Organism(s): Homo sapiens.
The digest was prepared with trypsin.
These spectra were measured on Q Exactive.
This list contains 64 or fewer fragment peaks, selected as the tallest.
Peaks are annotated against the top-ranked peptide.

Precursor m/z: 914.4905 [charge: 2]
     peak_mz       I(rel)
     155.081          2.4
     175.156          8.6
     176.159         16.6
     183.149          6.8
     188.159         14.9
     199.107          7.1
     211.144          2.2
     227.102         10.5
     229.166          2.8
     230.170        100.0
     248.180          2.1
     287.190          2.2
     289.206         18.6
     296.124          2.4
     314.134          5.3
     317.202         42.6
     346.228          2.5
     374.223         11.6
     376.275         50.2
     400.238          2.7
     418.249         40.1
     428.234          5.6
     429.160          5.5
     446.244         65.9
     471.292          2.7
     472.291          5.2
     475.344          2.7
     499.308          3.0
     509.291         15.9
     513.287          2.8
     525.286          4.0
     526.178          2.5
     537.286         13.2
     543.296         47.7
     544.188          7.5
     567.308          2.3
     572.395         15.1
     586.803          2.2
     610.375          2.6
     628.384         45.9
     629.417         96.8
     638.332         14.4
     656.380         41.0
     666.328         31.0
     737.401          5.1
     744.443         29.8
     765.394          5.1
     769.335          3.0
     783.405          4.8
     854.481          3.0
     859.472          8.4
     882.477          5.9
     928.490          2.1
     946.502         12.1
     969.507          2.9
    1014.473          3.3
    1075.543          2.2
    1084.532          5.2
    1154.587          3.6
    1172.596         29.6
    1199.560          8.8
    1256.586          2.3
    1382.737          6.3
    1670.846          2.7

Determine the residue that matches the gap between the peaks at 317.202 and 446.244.
Delta = 129.042; match: glutamate (E) (residue mass 129.043).

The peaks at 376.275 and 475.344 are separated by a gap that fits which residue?
Taking the difference yields 99.069, in agreement with valine (V), residue mass 99.068.

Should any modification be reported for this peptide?
Yes - a TMT 6/10/11-plex tag on the N-terminus, deamidation on N8 and a TMT 6/10/11-plex tag on K13.

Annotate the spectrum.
[(376.275, "y1"), (475.344, "y2"), (572.395, "y3"), (629.417, "y4"), (744.443, "y5"), (859.472, "y6"), (946.502, "y7"), (1075.543, "y8"), (1172.596, "y9"), (586.803, "y9(2+)"), (1382.737, "y11"), (317.202, "b1"), (446.244, "b2"), (543.296, "b3"), (656.380, "b4"), (882.477, "b6"), (969.507, "b7"), (1084.532, "b8"), (1199.560, "b9"), (1256.586, "b10"), (928.490, "y7-H2O"), (1154.587, "y9-H2O"), (428.234, "b2-H2O"), (525.286, "b3-H2O"), (289.206, "a1"), (418.249, "a2"), (628.384, "a4"), (854.481, "a6"), (155.081, "internal GP"), (183.149, "internal PI-CO"), (199.107, "internal EP-CO"), (211.144, "internal PI"), (227.102, "internal EP"), (296.124, "internal PES-H2O"), (314.134, "internal PES"), (429.160, "internal PESN(deam)"), (544.188, "internal PESN(deam)D"), (230.170, "tag ion")]

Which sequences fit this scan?
(tmt)-SEPIPESN(deam)DGPVK(tmt), 99%